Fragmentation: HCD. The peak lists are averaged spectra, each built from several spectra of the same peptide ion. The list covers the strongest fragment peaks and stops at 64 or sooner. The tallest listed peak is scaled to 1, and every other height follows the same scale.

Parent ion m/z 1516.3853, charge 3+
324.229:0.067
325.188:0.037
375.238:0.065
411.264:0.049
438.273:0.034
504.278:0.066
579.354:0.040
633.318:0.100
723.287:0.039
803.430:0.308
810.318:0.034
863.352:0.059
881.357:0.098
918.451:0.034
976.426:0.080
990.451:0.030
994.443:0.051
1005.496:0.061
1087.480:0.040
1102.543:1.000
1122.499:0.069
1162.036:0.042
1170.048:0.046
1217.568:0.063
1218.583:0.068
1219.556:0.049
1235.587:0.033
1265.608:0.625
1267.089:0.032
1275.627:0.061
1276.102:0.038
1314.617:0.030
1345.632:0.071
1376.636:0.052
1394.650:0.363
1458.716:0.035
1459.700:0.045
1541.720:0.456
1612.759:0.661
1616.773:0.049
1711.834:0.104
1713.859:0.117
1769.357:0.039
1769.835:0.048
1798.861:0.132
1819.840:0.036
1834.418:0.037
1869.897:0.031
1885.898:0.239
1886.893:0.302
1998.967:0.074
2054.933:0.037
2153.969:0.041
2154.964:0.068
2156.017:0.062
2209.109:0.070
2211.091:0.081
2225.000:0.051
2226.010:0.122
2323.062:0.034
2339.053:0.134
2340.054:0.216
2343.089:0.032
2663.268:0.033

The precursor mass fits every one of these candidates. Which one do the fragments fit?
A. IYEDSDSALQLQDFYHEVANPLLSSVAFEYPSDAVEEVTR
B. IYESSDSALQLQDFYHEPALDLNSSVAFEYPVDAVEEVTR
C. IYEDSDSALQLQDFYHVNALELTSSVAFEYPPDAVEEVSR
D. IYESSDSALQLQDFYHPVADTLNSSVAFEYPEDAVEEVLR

Candidate A: IYEDSDSALQLQDFYHEVANPLLSSVAFEYPSDAVEEVTR.

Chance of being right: 0.99
Matched peaks: 1102.543 -> y10 | 1612.759 -> y14 | 1265.608 -> y11 | 1541.720 -> y13 | 1394.650 -> y12 | 803.430 -> y7 | 1886.893 -> y17 M+1 | 1885.898 -> y17 | 2340.054 -> b20 M+1 | 2339.053 -> b20 | 1798.861 -> y16 | 2226.010 -> b19 M+1 | 1711.834 -> y15 | 633.318 -> y5 | 881.357 -> b8 | 976.426 -> b9-H2O | 1998.967 -> y18 | 1345.632 -> b12-H2O | 2209.109 -> y20 | 1122.499 -> b10 | 2154.964 -> b18 M+1 | 1218.583 -> b11-H2O M+1 | 324.229 -> int(PLL) | 504.278 -> y4 | 375.238 -> y3 | 1217.568 -> b11-H2O | 1005.496 -> y9 | 863.352 -> b8-H2O | 1376.636 -> y12-H2O | 2225.000 -> b19 | 994.443 -> b9 | 411.264 -> int(PLLS) | 1170.048 -> b20++ | 1459.700 -> b26-NH3++ | 2153.969 -> b18 | 723.287 -> b6 | 2054.933 -> b17 | 325.188 -> int(NPL) | 810.318 -> b7 | 918.451 -> y8 | 438.273 -> int(NPLL) | 1235.587 -> b11